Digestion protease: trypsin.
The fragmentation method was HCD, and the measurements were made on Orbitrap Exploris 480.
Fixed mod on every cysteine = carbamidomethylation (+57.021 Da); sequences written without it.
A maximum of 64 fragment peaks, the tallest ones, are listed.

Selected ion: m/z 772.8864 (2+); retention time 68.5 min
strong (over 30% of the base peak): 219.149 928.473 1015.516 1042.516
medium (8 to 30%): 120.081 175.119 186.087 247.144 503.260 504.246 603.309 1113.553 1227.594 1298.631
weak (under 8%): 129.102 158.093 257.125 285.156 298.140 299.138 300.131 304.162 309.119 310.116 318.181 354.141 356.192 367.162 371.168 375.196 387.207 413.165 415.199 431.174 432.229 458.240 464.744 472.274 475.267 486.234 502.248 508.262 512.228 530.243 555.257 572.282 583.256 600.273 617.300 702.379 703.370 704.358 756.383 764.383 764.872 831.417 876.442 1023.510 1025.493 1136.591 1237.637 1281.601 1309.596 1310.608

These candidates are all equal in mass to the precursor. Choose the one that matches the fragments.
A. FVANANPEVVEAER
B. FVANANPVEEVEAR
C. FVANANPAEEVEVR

Answer: A
Series b and y, matched ions: 18 for A, 15 for B and 13 for C.

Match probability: 99%
Ions assigned:
mz,ion
120.081,imm. F
158.093,y1-NH3
175.119,y1
186.087,internal AN
219.149,a2
247.144,b2
257.125,internal ANA
285.156,internal VAN
300.131,internal NAN
304.162,y2
318.181,b3
356.192,internal VANA
371.168,internal ANAN
375.196,y3
415.199,b4-NH3
432.229,b4
464.744,y8²⁺
475.267,a5
486.234,b5-NH3
503.260,b5
504.246,y4
600.273,b6-NH3
603.309,y5
617.300,b6
702.379,y6
764.383,parent-NH3²⁺
831.417,y7
928.473,y8
1025.493,y9-NH3
1042.516,y9
1113.553,y10
1227.594,y11
1281.601,y12-NH3
1298.631,y12